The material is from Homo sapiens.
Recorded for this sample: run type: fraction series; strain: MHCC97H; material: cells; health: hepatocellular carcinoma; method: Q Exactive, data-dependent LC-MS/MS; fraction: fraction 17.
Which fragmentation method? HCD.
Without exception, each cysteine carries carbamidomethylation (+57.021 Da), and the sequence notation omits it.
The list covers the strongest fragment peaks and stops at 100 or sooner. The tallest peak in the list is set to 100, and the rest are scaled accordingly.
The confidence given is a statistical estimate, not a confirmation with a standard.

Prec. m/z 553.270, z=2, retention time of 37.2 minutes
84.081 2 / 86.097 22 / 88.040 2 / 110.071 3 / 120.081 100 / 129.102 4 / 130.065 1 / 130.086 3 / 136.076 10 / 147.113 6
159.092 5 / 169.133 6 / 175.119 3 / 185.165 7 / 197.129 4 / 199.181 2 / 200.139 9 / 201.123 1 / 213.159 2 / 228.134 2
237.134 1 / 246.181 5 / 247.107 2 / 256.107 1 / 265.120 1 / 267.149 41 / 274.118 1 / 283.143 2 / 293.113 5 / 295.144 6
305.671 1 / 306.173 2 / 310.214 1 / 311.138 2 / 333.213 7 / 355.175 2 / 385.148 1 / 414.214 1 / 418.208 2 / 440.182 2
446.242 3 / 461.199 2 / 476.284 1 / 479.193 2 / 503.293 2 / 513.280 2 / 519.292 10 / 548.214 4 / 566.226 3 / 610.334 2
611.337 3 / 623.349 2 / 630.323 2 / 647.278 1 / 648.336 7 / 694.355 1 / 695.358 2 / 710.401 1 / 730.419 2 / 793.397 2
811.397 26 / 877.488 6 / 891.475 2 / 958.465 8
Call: FFYEWSVK - 0.99
Molecular formula: C57H72N10O13
Calculated mass: 1104.5280 Da
Intensity explained: 69%
Bond coverage: 7 of 7
Protein match: Activator of 90 kDa heat shock protein ATPase homolog 1 (AHSA1, O95433)
Observed mass: 1104.525 Da
Stretches of unproven order: none
Fragment annotation: 120.081 (imm(F)), 267.149 (a2), 811.397 (y6), 136.076 (imm(Y)), 519.292 (y4), 958.465 (y7), 648.336 (y5), 333.213 (y3), 295.144 (b2), 147.113 (y1), 159.092 (imm(W)), 246.181 (y2), 293.113 (int YE), 129.102 (y1-H2O), 566.226 (int YEWS), 130.086 (y1-NH3), 283.143 (int FY-CO), 630.323 (y5-H2O), 479.193 (int YEW), 84.081 (imm(K-NH3)), 311.138 (int FY), 440.182 (int FYE), 265.120 (int YE-CO), 274.118 (int WS), 256.107 (int WS-H2O)